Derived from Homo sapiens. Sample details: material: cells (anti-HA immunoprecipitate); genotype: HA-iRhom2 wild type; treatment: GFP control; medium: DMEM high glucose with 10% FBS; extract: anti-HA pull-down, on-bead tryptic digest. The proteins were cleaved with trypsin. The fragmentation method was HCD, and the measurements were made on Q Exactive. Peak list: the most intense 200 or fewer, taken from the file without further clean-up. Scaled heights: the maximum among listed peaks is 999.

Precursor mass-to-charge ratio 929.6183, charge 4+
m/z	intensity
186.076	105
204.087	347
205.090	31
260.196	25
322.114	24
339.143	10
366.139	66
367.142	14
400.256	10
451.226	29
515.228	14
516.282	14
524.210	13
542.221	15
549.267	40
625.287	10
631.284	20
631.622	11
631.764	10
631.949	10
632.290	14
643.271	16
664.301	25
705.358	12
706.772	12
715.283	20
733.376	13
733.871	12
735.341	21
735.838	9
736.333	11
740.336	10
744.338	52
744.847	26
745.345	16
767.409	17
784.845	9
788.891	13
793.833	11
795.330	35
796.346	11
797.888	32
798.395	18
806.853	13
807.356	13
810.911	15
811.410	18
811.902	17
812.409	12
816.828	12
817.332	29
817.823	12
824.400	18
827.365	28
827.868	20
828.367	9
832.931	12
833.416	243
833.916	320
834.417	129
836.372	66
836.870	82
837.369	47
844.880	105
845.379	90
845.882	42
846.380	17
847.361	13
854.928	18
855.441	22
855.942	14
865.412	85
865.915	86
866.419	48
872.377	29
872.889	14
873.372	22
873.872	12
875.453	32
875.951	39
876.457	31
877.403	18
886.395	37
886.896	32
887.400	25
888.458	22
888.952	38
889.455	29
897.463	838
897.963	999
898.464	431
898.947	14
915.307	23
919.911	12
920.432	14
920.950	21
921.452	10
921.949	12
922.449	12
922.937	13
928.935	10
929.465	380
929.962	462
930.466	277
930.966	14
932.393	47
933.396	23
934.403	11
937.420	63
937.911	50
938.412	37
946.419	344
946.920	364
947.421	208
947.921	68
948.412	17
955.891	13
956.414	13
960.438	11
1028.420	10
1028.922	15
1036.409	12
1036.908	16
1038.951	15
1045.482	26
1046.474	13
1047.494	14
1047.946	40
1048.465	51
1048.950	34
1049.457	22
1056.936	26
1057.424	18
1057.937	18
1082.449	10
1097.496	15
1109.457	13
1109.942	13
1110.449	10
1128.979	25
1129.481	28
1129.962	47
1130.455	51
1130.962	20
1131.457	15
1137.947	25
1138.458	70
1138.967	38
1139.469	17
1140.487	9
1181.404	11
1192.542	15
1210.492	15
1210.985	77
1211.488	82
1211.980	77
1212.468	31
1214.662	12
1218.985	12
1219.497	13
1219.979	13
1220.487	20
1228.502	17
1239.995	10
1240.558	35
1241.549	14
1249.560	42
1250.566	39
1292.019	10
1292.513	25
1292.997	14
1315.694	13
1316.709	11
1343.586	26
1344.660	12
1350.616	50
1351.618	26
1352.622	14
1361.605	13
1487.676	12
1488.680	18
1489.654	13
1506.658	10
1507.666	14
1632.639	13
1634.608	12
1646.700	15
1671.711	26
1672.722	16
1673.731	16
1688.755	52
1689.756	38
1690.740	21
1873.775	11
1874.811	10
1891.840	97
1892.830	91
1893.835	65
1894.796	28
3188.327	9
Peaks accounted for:
260.196: y(2) +IK
549.267: y(4) +C[Carbamidomethyl]E
664.301: y(5) +D
795.330: y(6) +M
932.393: y(7) +H
1045.482: y(8) +L
1192.542: y(9) +F
1249.560: y(10) +G
1350.616: y(11) +T
1487.676: y(12) +H
744.338: y(12)(2+)
715.283: b(12)(2+)
735.341: y(12)-H2O(2+)
322.114: b(3)-NH3
877.403: b(8)-NH3
706.772: b(12)-NH3(2+)
186.076: oxonium HexNAc-H2O
204.087: oxonium HexNAc
366.139: oxonium HexHexNAc
631.284: Y1(3+)
844.880: Y0(2+)
946.419: Y1(2+)
1047.946: Y2(2+)
1128.979: Y3(2+)
1688.755: Y0
1891.840: Y1
205.090: oxonium HexNAc iso1
367.142: oxonium HexHexNAc iso1
631.622: Y1(3+) iso1
735.838: y(12)-H2O(2+) iso1
845.379: Y0(2+) iso1
845.882: Y0(2+) iso2
846.380: Y0(2+) iso3
933.396: y(7) iso1
934.403: y(7) iso2
946.920: Y1(2+) iso1
947.421: Y1(2+) iso2
947.921: Y1(2+) iso3
1129.481: Y3(2+) iso1
1250.566: y(10) iso1
1351.618: y(11) iso1
1352.622: y(11) iso2
1488.680: y(12) iso1
1689.756: Y0 iso1
1892.830: Y1 iso1
1893.835: Y1 iso2
Ranking:
1. SN[Glycan:HexNAc2Hex10]HTGFLHMDC[Carbamidomethyl]EIK, probability 90%
Elemental formula: C147H235N23O83S2; Calculated monoisotopic mass: 3714.4316 Da; Intensity explained: 28%; Bond coverage: 10 of 13; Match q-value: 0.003; Protein's organism: Homo sapiens; Order not fixed by the main ion series: S1-N2, C11-E12, I13-K14